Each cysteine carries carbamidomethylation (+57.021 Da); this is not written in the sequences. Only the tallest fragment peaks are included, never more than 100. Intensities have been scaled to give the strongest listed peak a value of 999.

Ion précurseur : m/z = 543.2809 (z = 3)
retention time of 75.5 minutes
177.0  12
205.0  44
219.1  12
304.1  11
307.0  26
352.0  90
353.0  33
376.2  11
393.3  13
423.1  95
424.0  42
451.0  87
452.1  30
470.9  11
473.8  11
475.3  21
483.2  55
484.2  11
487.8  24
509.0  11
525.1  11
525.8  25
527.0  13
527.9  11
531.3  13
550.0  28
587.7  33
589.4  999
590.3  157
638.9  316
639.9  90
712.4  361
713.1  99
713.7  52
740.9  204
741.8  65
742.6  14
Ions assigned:
| m/z | ion |
|---|---|
| 483.2 | y7^2+ |
| 638.9 | y10^2+ +VPD |
| 712.4 | y11^2+ +F |
| 740.9 | y12^2+ +G |
| 205.0 | b2 +FG |
| 352.0 | b3 +F |
| 423.1 | a4 |
| 451.0 | b4 or y3 |
| 589.4 | y9^2+ or b10^2+ |
Sequence: FGFVPDLTHYLYR - 0.99
Chemical formula: C80H110N18O19 | Calculated mass: 1626.8195 Da | Error: +0.9 ppm | Matched intensity: 72% | Bond coverage: 4 of 12 | Order taken from the database: V4-D6, L7-R13

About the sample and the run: Enzymatic digestion was performed using trypsin. Fragmented by CID. Fragment m/z values are accurate only to about 0.5.